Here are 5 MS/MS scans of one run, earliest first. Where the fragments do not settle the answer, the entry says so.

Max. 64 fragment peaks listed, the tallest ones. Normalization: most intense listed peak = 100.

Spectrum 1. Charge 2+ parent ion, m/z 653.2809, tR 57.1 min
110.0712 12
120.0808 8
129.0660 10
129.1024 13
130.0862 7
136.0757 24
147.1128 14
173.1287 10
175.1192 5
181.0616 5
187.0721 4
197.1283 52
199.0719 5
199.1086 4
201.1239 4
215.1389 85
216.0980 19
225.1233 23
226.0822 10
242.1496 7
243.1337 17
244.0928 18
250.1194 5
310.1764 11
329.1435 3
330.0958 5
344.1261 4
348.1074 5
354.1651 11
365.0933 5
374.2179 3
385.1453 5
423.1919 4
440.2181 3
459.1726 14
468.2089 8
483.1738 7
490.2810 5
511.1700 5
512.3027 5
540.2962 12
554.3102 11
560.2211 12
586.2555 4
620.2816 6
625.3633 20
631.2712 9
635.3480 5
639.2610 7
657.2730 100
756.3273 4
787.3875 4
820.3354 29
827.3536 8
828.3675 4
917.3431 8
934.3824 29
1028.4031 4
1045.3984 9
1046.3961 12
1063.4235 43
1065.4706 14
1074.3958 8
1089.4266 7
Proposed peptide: EIENYPTC[Methylthio]YK, probability 99%
Mods: methylthio (MMTS) blocking on C8 | Mass error: +4.2 ppm | Explained intensity: 65% | Cleavages seen: 8 of 9 | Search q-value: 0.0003 | Observed mass: 1304.547 Da
Peak assignments:
110.0712 12 ?
120.0808 8 ?
129.0660 10 ?
129.1024 13 y1-H2O
130.0862 7 y1-NH3
136.0757 24 immonium Y
147.1128 14 y1
173.1287 10 ?
175.1192 5 ?
181.0616 5 ?
187.0721 4 ?
197.1283 52 ?
199.0719 5 ?
199.1086 4 internal-PT
201.1239 4 ?
215.1389 85 a2
216.0980 19 internal-EN-CO
225.1233 23 b2-H2O
226.0822 10 internal-EN-H2O
242.1496 7 ?
243.1337 17 b2
244.0928 18 internal-EN
250.1194 5 ?
310.1764 11 y2
329.1435 3 y5++
330.0958 5 internal-PTC[Methylthio]-H2O
344.1261 4 ?
348.1074 5 internal-PTC[Methylthio]
354.1651 11 b3-H2O
365.0933 5 ?
374.2179 3 ?
385.1453 5 ?
423.1919 4 ?
440.2181 3 ?
459.1726 14 y3
468.2089 8 b4-H2O
483.1738 7 ?
490.2810 5 ?
511.1700 5 internal-YPTC[Methylthio]
512.3027 5 ?
540.2962 12 ?
554.3102 11 ?
560.2211 12 y4
586.2555 4 ?
620.2816 6 ?
625.3633 20 ?
631.2712 9 b5-H2O
635.3480 5 ?
639.2610 7 y5-H2O
657.2730 100 y5
756.3273 4 ?
787.3875 4 ?
820.3354 29 y6
827.3536 8 ?
828.3675 4 ?
917.3431 8 ?
934.3824 29 y7
1028.4031 4 ?
1045.3984 9 ?
1046.3961 12 y8-NH3
1063.4235 43 y8
1065.4706 14 ?
1074.3958 8 ?
1089.4266 7 ?

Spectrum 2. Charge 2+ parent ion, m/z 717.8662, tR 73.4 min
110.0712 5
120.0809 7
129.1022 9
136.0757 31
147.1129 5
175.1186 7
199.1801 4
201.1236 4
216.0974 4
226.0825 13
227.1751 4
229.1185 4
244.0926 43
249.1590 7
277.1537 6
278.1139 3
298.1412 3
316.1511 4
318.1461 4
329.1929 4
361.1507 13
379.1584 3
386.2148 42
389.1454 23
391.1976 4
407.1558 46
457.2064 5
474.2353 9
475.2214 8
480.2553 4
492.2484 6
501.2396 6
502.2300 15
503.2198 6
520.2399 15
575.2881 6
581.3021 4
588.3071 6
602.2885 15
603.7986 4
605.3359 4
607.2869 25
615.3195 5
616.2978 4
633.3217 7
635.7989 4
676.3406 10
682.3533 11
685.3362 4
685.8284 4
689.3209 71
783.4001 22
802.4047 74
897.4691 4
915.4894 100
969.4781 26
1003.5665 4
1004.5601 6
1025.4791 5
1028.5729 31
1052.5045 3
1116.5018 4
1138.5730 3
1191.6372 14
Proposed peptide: ENYILLSTDGPGR, probability 99%
Mods: none | Mass error: +1.9 ppm | Explained intensity: 71% | Cleavages seen: 10 of 12 | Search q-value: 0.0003 | Observed mass: 1433.718 Da
Peak assignments:
110.0712 5 ?
120.0809 7 ?
129.1022 9 ?
136.0757 31 immonium Y
147.1129 5 ?
175.1186 7 y1
199.1801 4 internal-IL-CO
201.1236 4 internal-LS
216.0974 4 a2
226.0825 13 b2-H2O
227.1751 4 internal-IL
229.1185 4 ?
244.0926 43 b2
249.1590 7 internal-YI-CO
277.1537 6 internal-YI
278.1139 3 internal-NY
298.1412 3 ?
316.1511 4 ?
318.1461 4 ?
329.1929 4 y3
361.1507 13 ?
379.1584 3 a3
386.2148 42 y4
389.1454 23 b3-H2O
391.1976 4 internal-NYI
407.1558 46 b3
457.2064 5 ?
474.2353 9 ?
475.2214 8 ?
480.2553 4 ?
492.2484 6 a4
501.2396 6 y5
502.2300 15 b4-H2O
503.2198 6 ?
520.2399 15 b4
575.2881 6 ?
581.3021 4 ?
588.3071 6 ?
602.2885 15 y6
603.7986 4 ?
605.3359 4 ?
607.2869 25 ?
615.3195 5 b5-H2O
616.2978 4 b5-NH3
633.3217 7 b5
635.7989 4 ?
676.3406 10 ?
682.3533 11 ?
685.3362 4 ?
685.8284 4 ?
689.3209 71 y7
783.4001 22 ?
802.4047 74 y8
897.4691 4 ?
915.4894 100 y9
969.4781 26 ?
1003.5665 4 ?
1004.5601 6 ?
1025.4791 5 ?
1028.5729 31 y10
1052.5045 3 ?
1116.5018 4 ?
1138.5730 3 ?
1191.6372 14 y11

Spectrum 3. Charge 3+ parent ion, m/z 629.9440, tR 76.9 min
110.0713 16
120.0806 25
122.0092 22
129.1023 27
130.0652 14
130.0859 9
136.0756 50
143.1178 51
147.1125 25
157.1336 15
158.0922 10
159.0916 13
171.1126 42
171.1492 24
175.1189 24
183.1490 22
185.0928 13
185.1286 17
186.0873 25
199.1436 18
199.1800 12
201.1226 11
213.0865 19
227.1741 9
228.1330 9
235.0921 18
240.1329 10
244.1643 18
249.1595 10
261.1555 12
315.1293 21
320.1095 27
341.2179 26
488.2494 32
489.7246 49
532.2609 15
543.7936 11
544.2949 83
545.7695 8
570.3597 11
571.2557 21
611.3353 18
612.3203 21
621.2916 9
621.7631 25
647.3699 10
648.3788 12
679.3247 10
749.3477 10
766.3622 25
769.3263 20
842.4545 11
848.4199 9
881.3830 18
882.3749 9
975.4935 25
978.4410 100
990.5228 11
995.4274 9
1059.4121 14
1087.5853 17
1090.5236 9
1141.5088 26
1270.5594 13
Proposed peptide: LGC[Methylthio]INAEYPDSFGHYR, probability 99%
Mods: methylthio (MMTS) blocking on C3 | Mass error: +1.2 ppm | Explained intensity: 45% | Cleavages seen: 9 of 15 | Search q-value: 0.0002 | Organism: Rattus norvegicus | Observed mass: 1886.810 Da
Peak assignments:
110.0713 16 immonium H
120.0806 25 immonium F
122.0092 22 ?
129.1023 27 ?
130.0652 14 ?
130.0859 9 ?
136.0756 50 immonium Y
143.1178 51 a2
147.1125 25 ?
157.1336 15 ?
158.0922 10 y1-NH3
159.0916 13 ?
171.1126 42 b2
171.1492 24 ?
175.1189 24 y1
183.1490 22 ?
185.0928 13 internal-PD-CO
185.1286 17 ?
186.0873 25 internal-NA
199.1436 18 ?
199.1800 12 ?
201.1226 11 ?
213.0865 19 internal-PD
227.1741 9 ?
228.1330 9 internal-IN
235.0921 18 ?
240.1329 10 ?
244.1643 18 ?
249.1595 10 ?
261.1555 12 ?
315.1293 21 internal-NAE
320.1095 27 b3
341.2179 26 ?
488.2494 32 ?
489.7246 49 y8++
532.2609 15 y4
543.7936 11 ?
544.2949 83 ?
545.7695 8 ?
570.3597 11 ?
571.2557 21 y9++
611.3353 18 ?
612.3203 21 ?
621.2916 9 ?
621.7631 25 ?
647.3699 10 ?
648.3788 12 ?
679.3247 10 y5
749.3477 10 ?
766.3622 25 y6
769.3263 20 ?
842.4545 11 ?
848.4199 9 ?
881.3830 18 y7
882.3749 9 ?
975.4935 25 ?
978.4410 100 y8
990.5228 11 ?
995.4274 9 ?
1059.4121 14 ?
1087.5853 17 ?
1090.5236 9 ?
1141.5088 26 y9
1270.5594 13 ?

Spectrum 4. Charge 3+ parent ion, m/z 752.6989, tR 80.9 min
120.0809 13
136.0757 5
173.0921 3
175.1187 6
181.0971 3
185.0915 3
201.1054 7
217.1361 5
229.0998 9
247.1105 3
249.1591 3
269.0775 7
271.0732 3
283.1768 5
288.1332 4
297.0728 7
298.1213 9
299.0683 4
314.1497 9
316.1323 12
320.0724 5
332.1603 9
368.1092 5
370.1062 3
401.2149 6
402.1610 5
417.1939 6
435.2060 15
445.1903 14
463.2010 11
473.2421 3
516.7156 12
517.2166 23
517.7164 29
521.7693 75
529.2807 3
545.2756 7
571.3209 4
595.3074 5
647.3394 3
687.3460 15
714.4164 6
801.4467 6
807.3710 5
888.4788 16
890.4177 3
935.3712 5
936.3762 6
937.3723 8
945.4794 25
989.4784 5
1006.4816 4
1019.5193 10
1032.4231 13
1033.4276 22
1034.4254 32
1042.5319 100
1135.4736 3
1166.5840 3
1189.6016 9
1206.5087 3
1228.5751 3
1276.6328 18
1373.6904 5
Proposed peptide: IMGLDLPDGGHLTHGYMSDVK, probability 55%
Observed mass: 2255.075 Da
Peak assignments:
120.0809 13 ?
136.0757 5 immonium Y
173.0921 3 ?
175.1187 6 ?
181.0971 3 ?
185.0915 3 ?
201.1054 7 ?
217.1361 5 a2
229.0998 9 ?
247.1105 3 ?
249.1591 3 ?
269.0775 7 ?
271.0732 3 ?
283.1768 5 ?
288.1332 4 ?
297.0728 7 ?
298.1213 9 ?
299.0683 4 ?
314.1497 9 ?
316.1323 12 ?
320.0724 5 ?
332.1603 9 ?
368.1092 5 ?
370.1062 3 ?
401.2149 6 ?
402.1610 5 ?
417.1939 6 ?
435.2060 15 ?
445.1903 14 ?
463.2010 11 ?
473.2421 3 ?
516.7156 12 ?
517.2166 23 ?
517.7164 29 ?
521.7693 75 ?
529.2807 3 ?
545.2756 7 ?
571.3209 4 ?
595.3074 5 ?
647.3394 3 ?
687.3460 15 ?
714.4164 6 ?
801.4467 6 ?
807.3710 5 y15++
888.4788 16 ?
890.4177 3 ?
935.3712 5 ?
936.3762 6 ?
937.3723 8 ?
945.4794 25 ?
989.4784 5 ?
1006.4816 4 y19++
1019.5193 10 ?
1032.4231 13 ?
1033.4276 22 ?
1034.4254 32 ?
1042.5319 100 ?
1135.4736 3 ?
1166.5840 3 ?
1189.6016 9 ?
1206.5087 3 ?
1228.5751 3 ?
1276.6328 18 ?
1373.6904 5 ?
Probable second peptide in the scan: C[Methylthio]STFMSSPVTELR (2+, m/z 752.34): y1 175.1187, y6 714.4164, y7 801.4467, y8 888.4788, y9 1019.5193, y10 1166.5840

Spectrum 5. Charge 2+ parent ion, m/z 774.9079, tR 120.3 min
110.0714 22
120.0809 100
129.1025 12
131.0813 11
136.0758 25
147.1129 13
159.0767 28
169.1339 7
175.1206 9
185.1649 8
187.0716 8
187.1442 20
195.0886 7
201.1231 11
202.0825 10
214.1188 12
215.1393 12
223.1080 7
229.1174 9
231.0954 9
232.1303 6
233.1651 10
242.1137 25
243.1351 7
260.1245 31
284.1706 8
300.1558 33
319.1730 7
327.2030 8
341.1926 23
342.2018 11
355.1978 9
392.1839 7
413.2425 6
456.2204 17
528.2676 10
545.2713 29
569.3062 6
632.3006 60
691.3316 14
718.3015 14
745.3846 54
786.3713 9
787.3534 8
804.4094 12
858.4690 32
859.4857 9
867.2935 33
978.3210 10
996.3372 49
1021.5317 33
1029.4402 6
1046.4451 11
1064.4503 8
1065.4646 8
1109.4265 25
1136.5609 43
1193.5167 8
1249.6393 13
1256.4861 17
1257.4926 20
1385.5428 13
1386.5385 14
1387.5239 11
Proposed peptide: ADILDYLLSPEGSR, probability 90%
Mods: none | Mass error: +11.7 ppm | Explained intensity: 39% | Cleavages seen: 10 of 13 | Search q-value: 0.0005 | Organism: Rattus norvegicus | Observed mass: 1547.801 Da
Peak assignments:
110.0714 22 ?
120.0809 100 ?
129.1025 12 ?
131.0813 11 ?
136.0758 25 immonium Y
147.1129 13 ?
159.0767 28 a2
169.1339 7 ?
175.1206 9 y1
185.1649 8 ?
187.0716 8 b2
187.1442 20 ?
195.0886 7 ?
201.1231 11 ?
202.0825 10 ?
214.1188 12 ?
215.1393 12 ?
223.1080 7 ?
229.1174 9 ?
231.0954 9 ?
232.1303 6 ?
233.1651 10 ?
242.1137 25 ?
243.1351 7 ?
260.1245 31 ?
284.1706 8 ?
300.1558 33 b3
319.1730 7 y3
327.2030 8 ?
341.1926 23 ?
342.2018 11 internal-DIL
355.1978 9 ?
392.1839 7 internal-LDY
413.2425 6 b4
456.2204 17 ?
528.2676 10 b5
545.2713 29 y5
569.3062 6 ?
632.3006 60 y6
691.3316 14 b6
718.3015 14 ?
745.3846 54 y7
786.3713 9 ?
787.3534 8 ?
804.4094 12 b7
858.4690 32 y8
859.4857 9 ?
867.2935 33 ?
978.3210 10 ?
996.3372 49 ?
1021.5317 33 y9
1029.4402 6 ?
1046.4451 11 ?
1064.4503 8 ?
1065.4646 8 ?
1109.4265 25 ?
1136.5609 43 y10
1193.5167 8 ?
1249.6393 13 y11
1256.4861 17 ?
1257.4926 20 ?
1385.5428 13 ?
1386.5385 14 ?
1387.5239 11 ?

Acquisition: Origin (species): Rattus norvegicus. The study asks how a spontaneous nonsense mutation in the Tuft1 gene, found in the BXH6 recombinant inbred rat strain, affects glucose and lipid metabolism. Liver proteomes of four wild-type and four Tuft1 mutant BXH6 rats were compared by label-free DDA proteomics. Proteins were subjected to digestion with trypsin. The spectra come from Orbitrap Exploris 480, and fragmentation was by HCD.